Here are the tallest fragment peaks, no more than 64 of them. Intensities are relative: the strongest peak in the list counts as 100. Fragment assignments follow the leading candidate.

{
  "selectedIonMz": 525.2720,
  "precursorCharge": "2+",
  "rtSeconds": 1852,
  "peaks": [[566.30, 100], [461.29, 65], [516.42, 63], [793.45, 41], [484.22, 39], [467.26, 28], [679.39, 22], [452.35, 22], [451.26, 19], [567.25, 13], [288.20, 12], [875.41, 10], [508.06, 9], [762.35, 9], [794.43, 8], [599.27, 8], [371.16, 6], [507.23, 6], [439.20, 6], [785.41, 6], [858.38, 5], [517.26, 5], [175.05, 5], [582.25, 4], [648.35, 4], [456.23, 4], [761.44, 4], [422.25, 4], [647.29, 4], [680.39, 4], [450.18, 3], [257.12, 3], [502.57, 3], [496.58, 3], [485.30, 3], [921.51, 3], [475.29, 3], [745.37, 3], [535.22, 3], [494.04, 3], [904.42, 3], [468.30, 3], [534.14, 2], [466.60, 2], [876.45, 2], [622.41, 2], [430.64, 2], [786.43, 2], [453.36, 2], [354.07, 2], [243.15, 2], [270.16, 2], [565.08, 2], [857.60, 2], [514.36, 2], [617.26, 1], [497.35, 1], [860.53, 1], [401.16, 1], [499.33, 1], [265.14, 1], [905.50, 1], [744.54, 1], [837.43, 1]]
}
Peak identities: 175.05 y1, 288.20 y2, 451.26 y3, 566.30 y4, 679.39 y5, 793.45 y6, 921.51 y7, 461.29 y7 2+, 257.12 b3, 371.16 b4, 484.22 b5, 599.27 b6, 762.35 b7, 875.41 b8, 904.42 y7-NH3, 452.35 y7-H2O 2+, 467.26 b5-NH3, 582.25 b6-NH3, 745.37 b7-NH3, 858.38 b8-NH3, 456.23 a5, 516.42 precursor-H2O 2+, 468.30 b5-NH3 isotope, 485.30 b5 isotope, 567.25 y4 isotope, 680.39 y5 isotope, 794.43 y6 isotope, 876.45 b8 isotope, 905.50 y7-NH3 isotope
Leading candidate: GAQNIDYLR - firm, 99%
Modified residues: none; Chemical formula: C45H72N14O15; Calculated monoisotopic mass: 1048.5302 Da; Precursor error: -0.7 ppm; Backbone bonds with an ion: 7 of 8; Stretches of unproven order: G1-A2

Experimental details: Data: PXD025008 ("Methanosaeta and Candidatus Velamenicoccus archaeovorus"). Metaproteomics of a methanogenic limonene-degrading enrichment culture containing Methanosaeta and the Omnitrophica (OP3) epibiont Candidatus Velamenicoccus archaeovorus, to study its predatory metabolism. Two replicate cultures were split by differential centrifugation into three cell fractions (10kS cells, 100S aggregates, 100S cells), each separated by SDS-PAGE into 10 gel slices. The sample: run type: fraction series; organism: Methanosaeta and Candidatus Velamenicoccus archaeovorus (enrichment culture); material: cells; medium: methanogenic medium with limonene as carbon source; extract: 10 000 S pellet (10kS cells); fraction: gel slice 01. Proteins were proteolysed with trypsin. Instrument = LTQ Orbitrap Velos; fragmentation = CID. Fragments were measured at unit resolution, so match them within 0.5 m/z.